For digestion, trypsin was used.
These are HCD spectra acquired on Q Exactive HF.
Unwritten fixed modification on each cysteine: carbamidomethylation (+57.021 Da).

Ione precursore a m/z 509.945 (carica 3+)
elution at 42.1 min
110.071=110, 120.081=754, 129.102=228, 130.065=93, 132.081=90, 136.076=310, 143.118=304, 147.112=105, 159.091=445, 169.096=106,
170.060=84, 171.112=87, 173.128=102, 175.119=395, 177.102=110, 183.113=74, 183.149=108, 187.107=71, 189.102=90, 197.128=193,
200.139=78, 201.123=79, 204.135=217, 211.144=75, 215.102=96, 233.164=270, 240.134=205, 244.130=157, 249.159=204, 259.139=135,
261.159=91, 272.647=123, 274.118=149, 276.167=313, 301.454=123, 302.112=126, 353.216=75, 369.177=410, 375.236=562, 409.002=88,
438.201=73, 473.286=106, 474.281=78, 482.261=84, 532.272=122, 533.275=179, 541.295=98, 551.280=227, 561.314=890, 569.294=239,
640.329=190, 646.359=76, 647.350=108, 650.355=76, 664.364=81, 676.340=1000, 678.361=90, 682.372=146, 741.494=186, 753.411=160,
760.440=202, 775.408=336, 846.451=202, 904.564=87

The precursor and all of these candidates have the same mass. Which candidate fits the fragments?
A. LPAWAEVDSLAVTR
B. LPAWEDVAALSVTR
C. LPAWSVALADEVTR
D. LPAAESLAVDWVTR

Best fit: D
Matched b and y ions stand at 4 for A, 4 for B, 4 for C and 13 for D.

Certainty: 99%
Fragment annotation: 175.12 [y1]; 276.17 [y2]; 375.24 [y3]; 561.31 [y4]; 676.34 [y5]; 775.41 [y6]; 846.45 [y7]; 211.14 [b2]; 353.22 [b4]; 482.26 [b5]; 569.29 [b6]; 682.37 [b7]; 753.41 [b8]; 259.14 [y2-NH3]; 272.65 [y4-NH3 2+]; 551.28 [b6-H2O]; 664.36 [b7-H2O]; 183.15 [a2]; 541.30 [a6]; 143.12 [int. AV-CO]; 169.10 [int. PA]; 171.11 [int. AV]; 173.13 [int. SL-CO]; 183.11 [int. SL-H2O]; 187.11 [int. VD-CO]; 201.12 [int. SL]; 215.10 [int. VD]; 240.13 [int. PAA]; 274.12 [int. DW-CO]; 302.11 [int. DW]; 369.18 [int. PAAE]; 159.09 [W immonium]